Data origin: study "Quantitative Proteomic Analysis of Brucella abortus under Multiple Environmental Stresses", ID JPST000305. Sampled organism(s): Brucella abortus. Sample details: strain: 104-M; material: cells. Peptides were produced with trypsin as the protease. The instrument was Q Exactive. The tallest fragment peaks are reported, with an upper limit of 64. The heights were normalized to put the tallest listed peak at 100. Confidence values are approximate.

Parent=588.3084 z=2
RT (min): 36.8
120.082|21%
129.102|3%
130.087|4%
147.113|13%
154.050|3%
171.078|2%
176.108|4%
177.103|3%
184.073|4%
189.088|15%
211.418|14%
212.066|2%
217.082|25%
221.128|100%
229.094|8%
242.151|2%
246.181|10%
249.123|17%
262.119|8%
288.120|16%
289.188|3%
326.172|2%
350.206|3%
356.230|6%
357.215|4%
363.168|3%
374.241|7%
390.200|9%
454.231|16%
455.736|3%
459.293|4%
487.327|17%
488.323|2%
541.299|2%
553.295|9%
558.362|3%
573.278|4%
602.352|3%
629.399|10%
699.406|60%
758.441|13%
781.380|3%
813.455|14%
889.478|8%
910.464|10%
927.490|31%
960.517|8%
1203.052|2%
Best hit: TFNNPDLQVK
Confidence in the match: very strong
Mods: none
Molecular formula: C52H82N14O17
Calculated monoisotopic mass: 1174.5982 Da
Protein match: DUF3126 family protein (BruAb1_1264, Q57CN2)
Residues: 32-41
Observed mass: 1174.602 Da
What each peak is:
120.082: imm. F
129.102: y1-H2O
130.087: y1-NH3
147.113: y1
221.128: a2
229.094: int(NN)
242.151: int(LQ)
246.181: y2
249.123: b2
262.119: int(FN)
326.172: int(PDL)
350.206: y6++
356.230: y3-H2O
357.215: y3-NH3
363.168: b3
374.241: y3
454.231: int(PDLQ)
455.736: y8-NH3++
487.327: y4
553.295: int(PDLQV)
602.352: y5
699.406: y6
813.455: y7
910.464: y8-NH3
927.490: y8